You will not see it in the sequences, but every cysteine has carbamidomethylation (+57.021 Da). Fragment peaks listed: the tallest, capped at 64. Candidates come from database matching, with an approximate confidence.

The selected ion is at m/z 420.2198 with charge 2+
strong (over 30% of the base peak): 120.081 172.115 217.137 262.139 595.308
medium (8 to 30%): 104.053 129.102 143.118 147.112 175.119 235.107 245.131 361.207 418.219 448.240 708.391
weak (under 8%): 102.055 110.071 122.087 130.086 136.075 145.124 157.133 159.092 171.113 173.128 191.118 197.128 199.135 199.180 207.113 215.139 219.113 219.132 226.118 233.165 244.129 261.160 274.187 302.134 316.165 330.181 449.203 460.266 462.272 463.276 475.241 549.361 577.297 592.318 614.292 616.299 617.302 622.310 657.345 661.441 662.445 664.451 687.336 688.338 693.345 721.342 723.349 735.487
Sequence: MIFSVDK (confidence 99%)
Chemical formula: C38H62N8O11S; Theoretical neutral mass: 838.4259 Da; Precursor error: -1.0 ppm; Share of listed intensity explained: 63%; Bonds covered: 6 of 6; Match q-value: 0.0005; Neutral mass: 838.425 Da
Assignments:
imm. M	104.053
imm. F	120.081
y1-H2O	129.102
y1-NH3	130.086
y1	147.112
internal-FS-CO	207.113
a2	217.137
internal-IF-CO	233.165
internal-FS	235.107
y2-H2O	244.129
b2	245.131
internal-IF	261.160
y2	262.139
internal-SVD	302.134
y3	361.207
y4	448.240
internal-FSVD	449.203
y5-H2O	577.297
y5	595.308
y6	708.391

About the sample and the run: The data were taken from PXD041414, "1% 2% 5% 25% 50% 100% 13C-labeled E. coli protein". The sample was prepared from Escherichia coli. Digested with trypsin. Note that the data were acquired on Orbitrap Fusion with HCD fragmentation.